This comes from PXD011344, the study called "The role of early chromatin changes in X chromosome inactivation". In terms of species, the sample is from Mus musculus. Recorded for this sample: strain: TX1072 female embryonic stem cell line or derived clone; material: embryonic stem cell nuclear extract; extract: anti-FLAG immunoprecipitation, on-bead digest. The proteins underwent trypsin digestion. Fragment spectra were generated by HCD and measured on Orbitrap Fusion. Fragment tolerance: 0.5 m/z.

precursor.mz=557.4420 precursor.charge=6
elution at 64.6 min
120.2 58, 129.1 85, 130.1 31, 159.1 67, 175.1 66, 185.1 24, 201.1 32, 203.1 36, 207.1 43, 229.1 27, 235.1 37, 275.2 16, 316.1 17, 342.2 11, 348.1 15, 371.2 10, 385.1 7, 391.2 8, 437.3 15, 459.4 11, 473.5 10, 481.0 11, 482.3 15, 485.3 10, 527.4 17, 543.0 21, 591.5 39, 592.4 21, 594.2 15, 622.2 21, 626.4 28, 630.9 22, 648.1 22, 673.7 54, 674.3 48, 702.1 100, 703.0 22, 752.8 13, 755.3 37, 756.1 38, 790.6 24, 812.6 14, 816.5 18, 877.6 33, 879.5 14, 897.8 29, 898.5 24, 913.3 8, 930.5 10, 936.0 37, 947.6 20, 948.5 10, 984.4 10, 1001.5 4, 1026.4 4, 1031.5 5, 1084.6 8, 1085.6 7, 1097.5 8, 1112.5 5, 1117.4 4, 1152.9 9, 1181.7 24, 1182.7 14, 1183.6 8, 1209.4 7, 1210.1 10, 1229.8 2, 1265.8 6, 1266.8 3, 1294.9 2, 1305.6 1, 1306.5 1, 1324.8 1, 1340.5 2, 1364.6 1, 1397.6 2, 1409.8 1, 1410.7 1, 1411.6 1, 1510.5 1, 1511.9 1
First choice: FSVCVLGDQQHCDEAKAVDIPHMDIEALKK - 0.90
Monoisotopic mass: 3338.6098 Da
Error: -0.4 ppm
Explained intensity: 36%
Backbone bonds with an ion: 11 of 29
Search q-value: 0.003
From protein: Ribosomal protein (Rpl10a, Q5XJF6)
Protein's organism: Mus musculus
Order not fixed by the main ion series: F1-S2, V3-C4, V5-K16, A17-V18, D24-E26, A27-L28
Ions assigned:
ion	m/z
immonium F	120.2
y1-H2O	129.1
a2	207.1
b2	235.1
y2	275.2
b3-H2O	316.1
y3-NH3	371.2
b4	437.3
y4	459.4
y9^2	543.0
y10^2	591.5
y11^2	648.1
b21^3	752.8
y20^3 or y13^2	755.3
y14^2	790.6
y7	816.5
y8-NH3	930.5
y8	947.6
y8 iso1	948.5
y9	1084.6
y9 iso1	1085.6
y10	1181.7
y10 iso1	1182.7
y11	1294.9
y12	1409.8
y12 iso1	1410.7